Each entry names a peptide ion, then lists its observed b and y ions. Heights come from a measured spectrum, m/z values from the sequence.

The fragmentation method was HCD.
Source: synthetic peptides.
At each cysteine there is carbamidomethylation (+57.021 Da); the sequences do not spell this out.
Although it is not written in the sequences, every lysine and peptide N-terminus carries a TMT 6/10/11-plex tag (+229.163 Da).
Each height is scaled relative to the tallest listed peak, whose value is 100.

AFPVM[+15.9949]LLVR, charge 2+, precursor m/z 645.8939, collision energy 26
```text
    [175.119, 75] "y_1"
    [301.207, 75] "b_1"
    [448.276, 100] "b_2"
    [843.512, 100] "y_7"
    [990.581, 50] "y_8"
    [1017.600, 25] "b_7"
    [1116.669, 50] "b_8"
```

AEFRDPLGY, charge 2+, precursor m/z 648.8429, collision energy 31
```text
    [182.081, 7] "y_1"
    [239.103, 10] "y_2"
    [301.207, 8] "b_1"
    [352.187, 1] "y_3"
    [367.213, 6] "b_4^2"
    [424.727, 100] "b_5^2"
    [430.250, 19] "b_2"
    [449.239, 13] "y_4"
    [473.253, 3] "b_6^2"
    [529.795, 14] "b_7^2"
    [558.306, 19] "b_8^2"
    [564.266, 3] "y_5"
    [577.318, 6] "b_3"
    [720.367, 3] "y_6"
    [733.419, 4] "b_4"
    [848.446, 15] "b_5"
    [867.436, 28] "y_7"
    [996.479, 9] "y_8"
    [1058.583, 2] "b_7"
```

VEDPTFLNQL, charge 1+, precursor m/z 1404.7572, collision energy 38
```text
    [329.239, 20] "b_1"
    [458.281, 23] "b_2"
    [573.308, 100] "b_3"
    [670.361, 5] "b_4"
    [771.409, 14] "b_5"
    [918.477, 11] "b_6"
    [1031.561, 4] "b_7"
    [1145.604, 3] "b_8"
```

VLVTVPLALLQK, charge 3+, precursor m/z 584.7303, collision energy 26
```text
    [252.671, 5] "y_2^2"
    [309.213, 10] "y_3^2"
    [365.755, 4] "y_4^2"
    [376.276, 43] "y_1"
    [504.334, 100] "y_2"
    [506.342, 29] "y_7^2"
    [541.391, 4] "b_3"
    [617.418, 49] "y_3"
    [642.439, 9] "b_4"
    [730.502, 18] "y_4"
    [741.507, 76] "b_5"
    [801.540, 9] "y_5"
    [951.644, 7] "b_7"
    [1011.676, 5] "y_7"
    [1022.681, 26] "b_8"
    [1135.765, 9] "b_9"
```